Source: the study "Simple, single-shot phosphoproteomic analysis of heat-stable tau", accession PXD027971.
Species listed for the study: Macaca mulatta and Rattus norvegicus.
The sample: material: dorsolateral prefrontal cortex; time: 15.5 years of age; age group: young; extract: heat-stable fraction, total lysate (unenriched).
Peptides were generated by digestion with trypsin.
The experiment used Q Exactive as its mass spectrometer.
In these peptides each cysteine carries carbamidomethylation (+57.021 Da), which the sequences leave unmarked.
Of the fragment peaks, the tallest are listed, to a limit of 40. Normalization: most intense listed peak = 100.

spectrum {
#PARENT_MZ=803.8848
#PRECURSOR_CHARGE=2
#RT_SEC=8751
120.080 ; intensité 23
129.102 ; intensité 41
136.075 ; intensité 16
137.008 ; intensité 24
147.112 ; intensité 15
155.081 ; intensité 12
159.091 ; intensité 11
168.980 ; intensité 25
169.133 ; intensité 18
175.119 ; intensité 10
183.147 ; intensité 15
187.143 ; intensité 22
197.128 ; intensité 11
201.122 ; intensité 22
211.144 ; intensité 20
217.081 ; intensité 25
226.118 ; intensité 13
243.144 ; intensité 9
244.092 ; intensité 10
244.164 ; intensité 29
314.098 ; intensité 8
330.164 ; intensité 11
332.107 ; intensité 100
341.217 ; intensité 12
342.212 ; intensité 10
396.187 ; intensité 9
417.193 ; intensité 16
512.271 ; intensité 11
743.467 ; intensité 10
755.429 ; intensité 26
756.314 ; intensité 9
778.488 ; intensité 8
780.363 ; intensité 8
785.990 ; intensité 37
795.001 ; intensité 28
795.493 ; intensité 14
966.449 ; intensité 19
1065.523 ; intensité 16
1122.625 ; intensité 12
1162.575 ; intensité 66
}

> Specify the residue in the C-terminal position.
Lysine (K).

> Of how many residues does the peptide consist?
13 amino acid residues.

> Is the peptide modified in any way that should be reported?
Yes, list deamidation on Q9.

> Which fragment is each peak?
120.080 imm. F | 129.102 y1-H2O | 147.112 y1 | 159.091 imm. W | 217.081 b2 | 314.098 b3-H2O | 332.107 b3 | 756.314 internal PVWDQ(deam)E | 966.449 y7 | 1065.523 y8 | 1162.575 y9

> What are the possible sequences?
TDDIPVWDQ(deam)EFLK
Probability: 90%
Runners-up: nothing close

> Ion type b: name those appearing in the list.
b2 and b3.

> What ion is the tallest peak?
The ion b3 gives the peak at m/z 332.107; it corresponds to the first 3 residues (TDD), charge 1+.